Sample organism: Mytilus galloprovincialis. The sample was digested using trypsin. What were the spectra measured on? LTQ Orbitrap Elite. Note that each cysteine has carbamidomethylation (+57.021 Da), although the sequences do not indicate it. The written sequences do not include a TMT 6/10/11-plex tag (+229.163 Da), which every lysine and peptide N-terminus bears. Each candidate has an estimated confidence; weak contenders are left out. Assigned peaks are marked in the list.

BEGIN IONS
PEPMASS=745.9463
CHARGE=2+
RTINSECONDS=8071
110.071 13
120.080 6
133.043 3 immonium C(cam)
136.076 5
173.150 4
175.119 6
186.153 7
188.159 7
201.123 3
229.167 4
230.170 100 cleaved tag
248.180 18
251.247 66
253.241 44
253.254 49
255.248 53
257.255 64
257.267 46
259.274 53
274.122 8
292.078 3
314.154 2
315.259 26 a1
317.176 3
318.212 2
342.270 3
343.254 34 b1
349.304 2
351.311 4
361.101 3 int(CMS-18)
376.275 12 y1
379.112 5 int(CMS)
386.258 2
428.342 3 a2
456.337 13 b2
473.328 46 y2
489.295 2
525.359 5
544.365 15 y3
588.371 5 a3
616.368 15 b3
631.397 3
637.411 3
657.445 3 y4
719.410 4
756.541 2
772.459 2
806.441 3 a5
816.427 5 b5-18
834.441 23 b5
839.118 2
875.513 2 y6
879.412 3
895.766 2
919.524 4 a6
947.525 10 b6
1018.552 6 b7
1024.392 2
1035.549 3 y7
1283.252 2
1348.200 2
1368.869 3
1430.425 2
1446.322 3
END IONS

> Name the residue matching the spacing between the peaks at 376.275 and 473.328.
The residue matching the gap of 97.053 is proline (P), residue mass 97.053.

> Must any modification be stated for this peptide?
No modifications to list.

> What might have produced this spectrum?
{"IICMSLAPK": "99%"}